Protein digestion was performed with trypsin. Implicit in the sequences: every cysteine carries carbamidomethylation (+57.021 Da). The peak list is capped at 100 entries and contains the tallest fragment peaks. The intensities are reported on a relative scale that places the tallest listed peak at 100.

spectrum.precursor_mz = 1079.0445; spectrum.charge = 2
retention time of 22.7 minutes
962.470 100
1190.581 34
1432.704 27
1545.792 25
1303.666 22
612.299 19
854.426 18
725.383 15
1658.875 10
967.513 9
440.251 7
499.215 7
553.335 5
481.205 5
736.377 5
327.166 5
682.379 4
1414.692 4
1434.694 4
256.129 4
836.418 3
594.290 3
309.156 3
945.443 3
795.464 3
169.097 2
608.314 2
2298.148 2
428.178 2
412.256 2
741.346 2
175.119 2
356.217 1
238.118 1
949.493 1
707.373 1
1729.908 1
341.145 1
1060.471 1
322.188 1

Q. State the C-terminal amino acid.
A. R, arginine.

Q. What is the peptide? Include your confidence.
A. GDPASALLEILDPEQNTAFR - almost certain

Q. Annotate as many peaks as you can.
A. PA internal 169.097, y(1) 175.119, PAS-H2O internal 238.118, PAS internal 256.129, y(2) 322.188, PASA internal 327.166, b(4) 341.145, LLE internal 356.217, b(5) 428.178, PASAL internal 440.251, b(6)-H2O 481.205, b(6) 499.215, PASALL internal 553.335, b(7)-H2O 594.290, y(5) 608.314, b(7) 612.299, b(8)-H2O 707.373, b(8) 725.383, y(6) 736.377, b(9)-H2O 836.418, b(9) 854.426, y(8)-NH3 945.443, b(10)-H2O 949.493, y(8) 962.470, b(10) 967.513, y(9)-NH3 1060.471, y(10) 1190.581, y(11) 1303.666, y(12)-H2O 1414.692, y(12) 1432.704, y(13) 1545.792, y(14) 1658.875, y(15) 1729.908

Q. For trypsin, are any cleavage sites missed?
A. No missed cleavages.

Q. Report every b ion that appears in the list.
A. b4, b5, b6, b7, b8, b9 and b10.

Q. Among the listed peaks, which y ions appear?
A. y1, y2, y5, y6, y8, y10, y11, y12, y13, y14 and y15.